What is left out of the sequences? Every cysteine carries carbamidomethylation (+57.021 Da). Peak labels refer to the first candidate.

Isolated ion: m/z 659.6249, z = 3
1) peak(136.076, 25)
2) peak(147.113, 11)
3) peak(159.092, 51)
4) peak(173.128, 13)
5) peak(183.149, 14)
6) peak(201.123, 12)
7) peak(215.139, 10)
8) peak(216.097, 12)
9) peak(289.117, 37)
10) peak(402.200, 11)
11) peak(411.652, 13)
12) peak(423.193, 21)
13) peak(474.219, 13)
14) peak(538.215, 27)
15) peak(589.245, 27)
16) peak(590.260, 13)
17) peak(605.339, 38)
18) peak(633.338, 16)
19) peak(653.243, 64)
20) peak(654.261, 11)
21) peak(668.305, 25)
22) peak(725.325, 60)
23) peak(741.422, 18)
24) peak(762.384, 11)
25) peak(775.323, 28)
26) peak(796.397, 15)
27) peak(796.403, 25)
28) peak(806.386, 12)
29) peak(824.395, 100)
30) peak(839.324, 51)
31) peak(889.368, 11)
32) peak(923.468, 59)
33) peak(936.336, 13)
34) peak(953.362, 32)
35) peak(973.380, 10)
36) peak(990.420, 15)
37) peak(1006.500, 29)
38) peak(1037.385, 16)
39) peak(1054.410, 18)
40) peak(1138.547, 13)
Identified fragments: 136.076 [imm Y]; 147.113 [y1]; 159.092 [imm W]; 173.128 [internal VT-CO]; 201.123 [internal VT]; 216.097 [internal TN]; 289.117 [b2]; 402.200 [b3]; 411.652 [y6-NH3^2]; 423.193 [y3]; 474.219 [y4-CH4SO]; 538.215 [y4]; 589.245 [y5-CH4SO]; 633.338 [internal PIEHGV]; 653.243 [y5]; 668.305 [b5]; 725.325 [b6]; 775.323 [y6-CH4SO]; 796.397 [a7]; 806.386 [b7-H2O]; 824.395 [b7]; 839.324 [y6]; 889.368 [y7-CH4SO]; 923.468 [b8]; 936.336 [y7-NH3]; 953.362 [y7]; 990.420 [y8-CH4SO]; 1006.500 [b9-H2O]; 1037.385 [y8-NH3]; 1054.410 [y8]; 1138.547 [b10]
ID: [+27.9949]-YPIEHGVVTNWDDM[+15.9949]EK, good, 90%
Calculated mass: 1975.8622 Da
Share of listed intensity explained: 85%
Backbone bonds with an ion: 12 of 15
Measured neutral mass: 1975.853 Da
Order taken from the database: Y1-P2, E4-H5, M14-E15

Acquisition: The sample was taken from Sordaria macrospora. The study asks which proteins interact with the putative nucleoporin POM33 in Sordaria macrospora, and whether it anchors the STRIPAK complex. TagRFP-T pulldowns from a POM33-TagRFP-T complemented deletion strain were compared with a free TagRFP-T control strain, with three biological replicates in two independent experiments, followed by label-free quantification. Sample details: material: mycelium; medium: biomalt maize medium (BMM), liquid; time: 3 days growth; extract: anti-TagRFP-T pulldown, in-gel tryptic digest. Proteolytic enzyme: trypsin. Mass spectrometer: Q Exactive HF. Where isotope peaks gave a fragment's charge, it was converted to its singly charged m/z.